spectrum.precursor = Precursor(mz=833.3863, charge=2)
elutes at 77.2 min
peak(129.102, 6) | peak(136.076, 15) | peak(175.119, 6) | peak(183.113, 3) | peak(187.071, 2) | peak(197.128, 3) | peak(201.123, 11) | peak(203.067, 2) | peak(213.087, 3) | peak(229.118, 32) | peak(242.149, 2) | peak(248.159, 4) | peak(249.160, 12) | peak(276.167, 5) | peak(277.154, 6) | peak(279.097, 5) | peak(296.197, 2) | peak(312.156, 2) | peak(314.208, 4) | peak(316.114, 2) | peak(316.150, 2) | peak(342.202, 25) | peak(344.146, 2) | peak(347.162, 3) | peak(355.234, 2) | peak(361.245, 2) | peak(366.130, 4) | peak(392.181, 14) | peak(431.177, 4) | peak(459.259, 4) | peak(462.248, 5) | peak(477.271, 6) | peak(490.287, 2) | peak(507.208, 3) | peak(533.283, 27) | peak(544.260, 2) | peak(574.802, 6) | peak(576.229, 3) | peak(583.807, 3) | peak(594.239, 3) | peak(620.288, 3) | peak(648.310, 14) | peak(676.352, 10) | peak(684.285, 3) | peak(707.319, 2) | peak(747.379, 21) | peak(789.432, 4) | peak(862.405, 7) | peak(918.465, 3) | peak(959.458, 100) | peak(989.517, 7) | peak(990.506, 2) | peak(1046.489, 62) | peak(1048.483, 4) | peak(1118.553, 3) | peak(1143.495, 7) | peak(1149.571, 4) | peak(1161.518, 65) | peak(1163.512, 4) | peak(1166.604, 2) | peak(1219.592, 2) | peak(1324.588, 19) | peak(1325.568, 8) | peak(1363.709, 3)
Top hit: LDLYDSPDVDAWTR (confidence 0.90)
Modifications: none; Error: -6.1 ppm; Cleavages seen: 12 of 13; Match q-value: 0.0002; Source protein: Cytosol aminopeptidase (S-Lap5, Q8T4F1); Protein positions: 204-217; Species: Drosophila melanogaster; Observed mass: 1664.758 Da; Order taken from the database: L1-D2
Fragment matches: 175.119 is y1 +R | 276.167 is y2 +T | 462.248 is y3 +W | 533.283 is y4 +A | 648.310 is y5 +D | 747.379 is y6 +V | 862.405 is y7 +D | 959.458 is y8 +P | 1046.489 is y9 +S | 1161.518 is y10 +D | 1324.588 is y11 +Y | 229.118 is b2 +LD | 342.202 is b3 +L | 620.288 is b5 +YD | 707.319 is b6 +S | 201.123 is a2 | 314.208 is a3 | 187.071 is int DA | 203.067 is int DS | 213.087 is int PD | 249.160 is int LY-CO | 277.154 is int LY | 279.097 is int YD | 312.156 is int PDV | 366.130 is int YDS | 392.181 is int DLY | 507.208 is int DLYD | 136.076 is Y immonium
Likely interfering peptide: QLLKPDDQLDLTEAELGEEITK [z=3] - 242.149 is b2 | 248.159 is y2 | 355.234 is b3 | 361.245 is y3 | 490.287 is y4 | 676.352 is y6 | 789.432 is y7 | 989.517 is y9 | 1118.553 is y10 | 1166.604 is b10

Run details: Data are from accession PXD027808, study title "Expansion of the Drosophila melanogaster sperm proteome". In terms of species, the sample is from Drosophila melanogaster. Conditions of this sample: strain: w1118; material: sperm from seminal vesicles; time: 7 days old; medium: cornmeal medium. Digestion was done with trypsin. Spectrometer: Q Exactive.